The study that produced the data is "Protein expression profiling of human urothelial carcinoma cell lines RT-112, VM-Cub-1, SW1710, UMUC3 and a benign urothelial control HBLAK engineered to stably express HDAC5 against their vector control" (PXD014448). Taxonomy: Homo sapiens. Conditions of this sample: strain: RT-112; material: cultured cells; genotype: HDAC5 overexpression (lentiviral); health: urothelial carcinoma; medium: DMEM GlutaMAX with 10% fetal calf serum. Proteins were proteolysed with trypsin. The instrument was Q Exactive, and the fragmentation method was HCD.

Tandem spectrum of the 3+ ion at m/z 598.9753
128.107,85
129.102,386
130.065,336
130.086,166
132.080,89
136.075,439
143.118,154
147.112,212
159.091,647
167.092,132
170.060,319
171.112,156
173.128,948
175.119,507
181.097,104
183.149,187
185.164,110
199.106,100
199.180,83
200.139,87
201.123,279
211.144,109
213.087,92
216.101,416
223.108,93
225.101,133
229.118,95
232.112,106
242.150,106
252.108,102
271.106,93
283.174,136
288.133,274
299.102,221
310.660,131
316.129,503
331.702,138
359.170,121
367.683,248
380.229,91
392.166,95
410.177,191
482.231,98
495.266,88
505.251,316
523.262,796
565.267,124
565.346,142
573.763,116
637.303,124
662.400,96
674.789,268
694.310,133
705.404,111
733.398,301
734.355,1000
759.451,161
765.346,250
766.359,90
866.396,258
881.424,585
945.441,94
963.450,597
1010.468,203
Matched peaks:
  175.119 y1
  565.267 y4
  694.310 y5
  765.346 y6
  866.396 y7
  963.450 y8
  482.231 y8++
  252.108 b2
  410.177 b4
  523.262 b5
  310.660 b6++
  733.398 b7
  945.441 y8-H2O
  392.166 b4-H2O
  505.251 b5-H2O
  167.092 a1
  495.266 a5
  705.404 a7
Call: (cam)-HGGTIPIVPTAEFQDR, 65% or H(cam)GGTIPIVPTAEFQDR, 5%
Observed mass: 1793.904 Da